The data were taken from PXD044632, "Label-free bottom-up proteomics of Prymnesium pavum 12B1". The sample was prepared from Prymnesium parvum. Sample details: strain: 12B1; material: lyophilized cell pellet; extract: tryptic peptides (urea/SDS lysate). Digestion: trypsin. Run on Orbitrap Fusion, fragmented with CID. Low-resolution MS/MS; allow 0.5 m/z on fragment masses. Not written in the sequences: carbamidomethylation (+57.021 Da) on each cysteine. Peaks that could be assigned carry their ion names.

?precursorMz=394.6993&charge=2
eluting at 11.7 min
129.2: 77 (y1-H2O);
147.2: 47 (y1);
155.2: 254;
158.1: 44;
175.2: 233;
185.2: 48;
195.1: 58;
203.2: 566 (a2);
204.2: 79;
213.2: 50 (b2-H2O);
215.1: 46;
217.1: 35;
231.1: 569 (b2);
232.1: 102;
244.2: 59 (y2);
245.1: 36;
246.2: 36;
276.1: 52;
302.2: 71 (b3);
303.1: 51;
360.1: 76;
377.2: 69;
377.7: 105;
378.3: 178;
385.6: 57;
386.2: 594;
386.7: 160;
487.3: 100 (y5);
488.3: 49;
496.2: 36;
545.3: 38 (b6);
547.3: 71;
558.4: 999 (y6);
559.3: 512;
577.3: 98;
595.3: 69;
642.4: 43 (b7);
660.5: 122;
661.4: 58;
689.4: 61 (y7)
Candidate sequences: {"VMAGGEPK": "near certain, 99%"}
Calculated monoisotopic mass: 787.3898 Da | Error: -7.3 ppm | Cleavages seen: 5 of 7 | Protein: Uncharacterized protein (AB1Y20_014575, A0AB34IES0) | Protein's organism: Prymnesium parvum | Neutral mass: 787.384 Da | Stretches of unproven order: G4-E6